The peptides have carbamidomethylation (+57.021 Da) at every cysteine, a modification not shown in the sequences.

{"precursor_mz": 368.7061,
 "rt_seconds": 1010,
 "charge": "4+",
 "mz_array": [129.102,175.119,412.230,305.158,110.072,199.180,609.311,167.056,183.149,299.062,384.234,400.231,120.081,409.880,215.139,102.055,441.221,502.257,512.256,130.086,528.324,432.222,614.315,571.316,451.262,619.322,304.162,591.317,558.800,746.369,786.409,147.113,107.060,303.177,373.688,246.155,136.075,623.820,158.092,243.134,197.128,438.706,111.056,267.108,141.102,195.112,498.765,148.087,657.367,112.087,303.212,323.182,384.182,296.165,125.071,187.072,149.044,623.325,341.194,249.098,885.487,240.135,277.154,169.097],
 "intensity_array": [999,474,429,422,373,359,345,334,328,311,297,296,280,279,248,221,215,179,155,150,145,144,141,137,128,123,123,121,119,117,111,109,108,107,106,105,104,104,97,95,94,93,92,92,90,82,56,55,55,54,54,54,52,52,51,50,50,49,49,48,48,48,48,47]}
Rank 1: LIELKEHPAHER (confidence 99%)
Monoisotopic mass: 1470.7943 Da
Precursor error: +0.7 ppm
Matched intensity: 34%
Bond coverage: 9 of 11
Annotation: 175.12: y1 +R, 304.16: y2 +E, 441.22: y3 +H, 512.26: y4 +A, 609.31: y5 +P, 305.16: y5++, 746.37: y6 +H, 373.69: y6++, 502.26: y8++ +KE, 558.80: y9++ +L, 623.33: y10++ +E, 158.09: y1-NH3, 614.32: y10-H2O++, 199.18: a2, 102.06: imm E, 110.07: imm H, 112.09: imm R-NH3
Likely co-fragmented peptide: RPSAAPIKQVEEKPQR, charge 5, m/z 367.61; its peaks: 303.18: y2, 341.19: b3, 400.23: y3, 412.23: b4, 528.32: y4, 657.37: y5, 786.41: y6

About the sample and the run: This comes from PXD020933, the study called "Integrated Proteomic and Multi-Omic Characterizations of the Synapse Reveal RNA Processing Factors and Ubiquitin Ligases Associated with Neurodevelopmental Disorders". Species listed for the study: Homo sapiens and Mus musculus. Recorded for this sample: strain: hiPSC-derived induced neurons; material: induced neurons; time: 3 weeks; extract: postsynaptic density fraction. Digested with trypsin. Acquired on Q Exactive with HCD.